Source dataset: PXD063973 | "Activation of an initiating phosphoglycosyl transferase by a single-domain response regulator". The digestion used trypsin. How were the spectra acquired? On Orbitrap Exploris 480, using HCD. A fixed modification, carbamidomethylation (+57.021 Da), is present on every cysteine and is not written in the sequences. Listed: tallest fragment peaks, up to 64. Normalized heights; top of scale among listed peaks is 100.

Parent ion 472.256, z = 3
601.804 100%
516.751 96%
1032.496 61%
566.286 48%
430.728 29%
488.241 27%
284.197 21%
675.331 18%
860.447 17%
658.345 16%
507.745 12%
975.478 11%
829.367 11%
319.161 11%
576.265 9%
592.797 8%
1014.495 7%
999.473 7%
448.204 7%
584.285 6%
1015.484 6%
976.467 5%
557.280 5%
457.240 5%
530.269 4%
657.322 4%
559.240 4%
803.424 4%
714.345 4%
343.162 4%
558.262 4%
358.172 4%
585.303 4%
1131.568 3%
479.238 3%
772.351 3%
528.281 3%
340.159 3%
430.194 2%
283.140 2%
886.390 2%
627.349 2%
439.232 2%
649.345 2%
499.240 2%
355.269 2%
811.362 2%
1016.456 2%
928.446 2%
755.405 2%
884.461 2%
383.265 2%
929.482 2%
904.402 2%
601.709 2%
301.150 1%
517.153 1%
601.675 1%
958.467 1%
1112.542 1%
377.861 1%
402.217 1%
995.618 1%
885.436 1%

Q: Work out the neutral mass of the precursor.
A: Subtract 1.00728 from the m/z and multiply the result by 3: 1413.746 Da.

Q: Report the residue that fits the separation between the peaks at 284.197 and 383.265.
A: The two peaks differ by 99.068; this matches valine (V), residue mass 99.068.

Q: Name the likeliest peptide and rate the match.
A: VIAVGN[+0.9840]GKVQEDGK
Confidence in the match: firm, 99%

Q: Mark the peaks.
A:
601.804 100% y12++
516.751 96% y10++
1032.496 61% y10
566.286 48% y11++
430.728 29% y8++
488.241 27% y9++
284.197 21% b3
675.331 18% y6
860.447 17% y8
658.345 16% y13++
507.745 12% y10-H2O++
975.478 11% y9
829.367 11% unassigned
319.161 11% y3
576.265 9% y5
592.797 8% y12-H2O++
1014.495 7% y10-H2O
999.473 7% unassigned
448.204 7% y4
584.285 6% unassigned
1015.484 6% unassigned
976.467 5% unassigned
557.280 5% y11-H2O++
457.240 5% unassigned
530.269 4% unassigned
657.322 4% y6-H2O
559.240 4% y5-NH3
803.424 4% y7
714.345 4% unassigned
343.162 4% int AVGN[+0.9840]
558.262 4% unassigned
358.172 4% int GN[+0.9840]GK
585.303 4% unassigned
1131.568 3% y11
479.238 3% y9-H2O++
772.351 3% unassigned
528.281 3% unassigned
340.159 3% unassigned
430.194 2% y4-H2O
283.140 2% unassigned
886.390 2% unassigned
627.349 2% unassigned
439.232 2% y13+++
649.345 2% y13-H2O++
499.240 2% unassigned
355.269 2% a4
811.362 2% unassigned
1016.456 2% unassigned
928.446 2% unassigned
755.405 2% unassigned
884.461 2% unassigned
383.265 2% b4
929.482 2% unassigned
904.402 2% unassigned
601.709 2% unassigned
301.150 1% y3-H2O
517.153 1% unassigned
601.675 1% unassigned
958.467 1% unassigned
1112.542 1% unassigned
377.861 1% y11+++
402.217 1% y7++
995.618 1% unassigned
885.436 1% unassigned